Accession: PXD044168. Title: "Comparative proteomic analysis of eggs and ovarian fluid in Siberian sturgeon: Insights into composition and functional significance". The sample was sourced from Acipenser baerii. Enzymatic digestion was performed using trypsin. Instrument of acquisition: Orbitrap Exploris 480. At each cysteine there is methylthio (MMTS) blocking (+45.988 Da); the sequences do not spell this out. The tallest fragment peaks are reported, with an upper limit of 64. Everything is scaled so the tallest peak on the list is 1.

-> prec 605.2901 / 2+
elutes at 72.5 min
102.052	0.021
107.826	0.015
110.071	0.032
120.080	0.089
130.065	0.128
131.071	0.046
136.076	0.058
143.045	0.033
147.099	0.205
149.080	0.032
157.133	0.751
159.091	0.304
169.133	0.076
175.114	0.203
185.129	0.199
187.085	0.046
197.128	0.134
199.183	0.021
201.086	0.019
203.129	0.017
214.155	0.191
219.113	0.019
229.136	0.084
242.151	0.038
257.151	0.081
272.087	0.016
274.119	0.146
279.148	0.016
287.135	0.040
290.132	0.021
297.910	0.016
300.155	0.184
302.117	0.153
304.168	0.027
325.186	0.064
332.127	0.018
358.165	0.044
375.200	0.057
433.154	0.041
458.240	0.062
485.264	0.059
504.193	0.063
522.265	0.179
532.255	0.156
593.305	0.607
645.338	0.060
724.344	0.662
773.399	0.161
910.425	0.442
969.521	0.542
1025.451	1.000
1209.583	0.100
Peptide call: AIDWMAFAER
Probability correct: 0.99
Other candidates: -
Mods: none
Chemical formula: C55H80N14O15S
Explained intensity: 60%
Bond coverage: 6 of 9
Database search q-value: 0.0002
Precursor neutral mass: 1208.566 Da
Ions assigned: [(120.080, "imm. F"), (157.133, "a2"), (159.091, "imm. W"), (185.129, "b2"), (201.086, "int(AE)"), (219.113, "int(AF)"), (287.135, "y2-NH3"), (300.155, "b3"), (375.200, "y3"), (433.154, "int(DWM)"), (504.193, "int(DWMA)"), (522.265, "y4"), (593.305, "y5"), (724.344, "y6"), (910.425, "y7"), (1025.451, "y8")]